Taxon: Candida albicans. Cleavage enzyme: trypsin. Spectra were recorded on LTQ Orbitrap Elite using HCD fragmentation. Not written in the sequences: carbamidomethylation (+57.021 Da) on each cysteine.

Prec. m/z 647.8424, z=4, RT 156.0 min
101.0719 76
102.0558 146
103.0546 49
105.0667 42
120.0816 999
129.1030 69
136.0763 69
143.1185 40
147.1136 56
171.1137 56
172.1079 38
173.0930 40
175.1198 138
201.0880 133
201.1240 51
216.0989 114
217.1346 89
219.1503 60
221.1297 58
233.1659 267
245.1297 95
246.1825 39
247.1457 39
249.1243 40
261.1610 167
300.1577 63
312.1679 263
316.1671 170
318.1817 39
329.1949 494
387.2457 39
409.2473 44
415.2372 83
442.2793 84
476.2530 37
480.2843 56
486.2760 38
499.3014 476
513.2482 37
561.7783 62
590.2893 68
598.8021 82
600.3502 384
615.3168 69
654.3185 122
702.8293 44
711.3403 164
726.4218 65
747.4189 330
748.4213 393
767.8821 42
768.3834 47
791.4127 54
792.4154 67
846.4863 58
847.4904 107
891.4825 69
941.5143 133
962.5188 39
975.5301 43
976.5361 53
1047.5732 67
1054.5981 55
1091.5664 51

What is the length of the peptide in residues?
The peptide is 22 residues long.

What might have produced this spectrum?
KELNHLEEEGQNLLSQFVAYVK
Conf.: very high, 99%

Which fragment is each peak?
120.0816 → immonium F
711.3403 → b12²⁺
102.0558 → immonium E
941.5143 → y8
654.3185 → b11²⁺
101.0719 → immonium Q
136.0763 → immonium Y
129.1030 → y1-H2O
590.2893 → b10²⁺
726.4218 → y6
561.7783 → b9²⁺
147.1136 → y1
480.2843 → y4
1054.5981 → y9
768.3834 → b13²⁺+i
702.8293 → b12-NH3²⁺
409.2473 → y3
767.8821 → b13²⁺
318.1817 → int(FVA)
246.1825 → y2
476.2530 → int(LSQF)